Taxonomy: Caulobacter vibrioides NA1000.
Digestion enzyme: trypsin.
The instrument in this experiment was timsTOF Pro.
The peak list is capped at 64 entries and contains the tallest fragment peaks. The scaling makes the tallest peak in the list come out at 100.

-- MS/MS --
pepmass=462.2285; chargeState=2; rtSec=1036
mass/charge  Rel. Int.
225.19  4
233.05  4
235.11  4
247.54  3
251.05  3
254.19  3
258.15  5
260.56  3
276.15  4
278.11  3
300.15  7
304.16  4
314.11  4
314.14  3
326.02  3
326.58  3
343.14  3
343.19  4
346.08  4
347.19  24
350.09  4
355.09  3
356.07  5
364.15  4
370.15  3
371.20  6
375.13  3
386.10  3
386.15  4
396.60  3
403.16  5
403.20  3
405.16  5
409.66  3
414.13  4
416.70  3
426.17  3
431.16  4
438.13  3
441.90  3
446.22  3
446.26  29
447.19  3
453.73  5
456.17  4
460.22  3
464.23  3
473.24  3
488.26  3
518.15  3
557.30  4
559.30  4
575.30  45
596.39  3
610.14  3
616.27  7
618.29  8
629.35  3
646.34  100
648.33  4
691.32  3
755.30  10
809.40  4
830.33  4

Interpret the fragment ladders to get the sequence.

The precursor is at m/z 462.2285, its charge is 2+, and its neutral mass is 922.442 Da.

The y ions, taken from the C-terminus, build up from water plus a proton (19.018):
y2 276.15: +257.13 = possibly A + W, or E + K, or R + T
y3 347.19: +71.04 = A
y4 446.26: +99.07 = V
y5 575.30: +129.04 = E
y6 646.34: +71.04 = A
y7 809.40: +163.06 = Y
Delta (MH+ - last y): 114.05 = a mass that would fit N, or G + G

Result: [114.05 Da]YAEVA[257.13 Da], incomplete where a mass is shown.

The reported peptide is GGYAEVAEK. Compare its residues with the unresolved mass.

GG accounts for the 114.05 gap (calc. 114.043).
EK accounts for the 257.13 gap (calc. 257.138).
Whole peptide: calculated 922.440 Da, measured 922.442.

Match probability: 99%
Interpreted peaks:
- int(YA), 235.11
- y2-H2O, 258.15
- y2, 276.15
- int(AEV), 300.15
- y3, 347.19
- int(YAE), 364.15
- y4, 446.26
- y5, 575.30
- y6, 646.34
- y7, 809.40